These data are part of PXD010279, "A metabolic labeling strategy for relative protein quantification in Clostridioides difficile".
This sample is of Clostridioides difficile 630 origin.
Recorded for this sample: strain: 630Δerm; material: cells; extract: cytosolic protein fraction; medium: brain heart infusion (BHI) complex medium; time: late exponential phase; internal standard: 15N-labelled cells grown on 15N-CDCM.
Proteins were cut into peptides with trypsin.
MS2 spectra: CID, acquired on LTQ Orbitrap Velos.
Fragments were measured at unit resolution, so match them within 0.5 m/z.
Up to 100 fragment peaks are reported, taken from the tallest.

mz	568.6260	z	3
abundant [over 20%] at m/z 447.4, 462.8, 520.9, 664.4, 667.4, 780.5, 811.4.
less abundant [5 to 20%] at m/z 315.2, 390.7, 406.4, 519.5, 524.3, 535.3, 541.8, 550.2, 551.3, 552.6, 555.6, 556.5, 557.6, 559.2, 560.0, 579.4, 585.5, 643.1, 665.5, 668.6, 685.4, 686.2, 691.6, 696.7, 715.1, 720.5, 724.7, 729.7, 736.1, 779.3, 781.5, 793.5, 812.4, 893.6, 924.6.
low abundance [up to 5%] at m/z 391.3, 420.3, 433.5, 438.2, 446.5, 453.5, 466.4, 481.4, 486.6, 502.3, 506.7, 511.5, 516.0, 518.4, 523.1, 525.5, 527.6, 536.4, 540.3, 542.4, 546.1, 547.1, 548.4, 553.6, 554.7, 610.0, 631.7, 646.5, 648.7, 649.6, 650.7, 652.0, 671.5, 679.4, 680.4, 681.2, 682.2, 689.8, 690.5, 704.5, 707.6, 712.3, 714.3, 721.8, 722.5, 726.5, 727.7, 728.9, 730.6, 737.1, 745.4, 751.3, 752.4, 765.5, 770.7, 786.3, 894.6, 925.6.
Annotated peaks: 811.4: y6, 780.5: b8, 447.4: b9++, 664.4: y5, 462.8: y7++, 667.4: b7, 520.9: b10++, 812.4: y6 M+1, 406.4: y6++, 390.7: b8++, 779.3: b14++, 924.6: y7, 893.6: b9, 535.3: y4, 579.4: b6-NH3, 736.1: b13++, 519.5: y8++, 665.5: y5 M+1, 781.5: b8 M+1, 315.2: b3, 668.6: b7 M+1, 925.6: y7 M+1, 536.4: y4 M+1, 420.3: y3, 894.6: b9 M+1
Sequence: DAKPSPAILFEDWSK, probability 99%
Mods: none
Chemical formula: C79H118N18O24
Monoisotopic mass: 1702.8566 Da
Bond coverage: 9 of 14
Taxon: Clostridioides difficile
Neutral mass: 1702.856 Da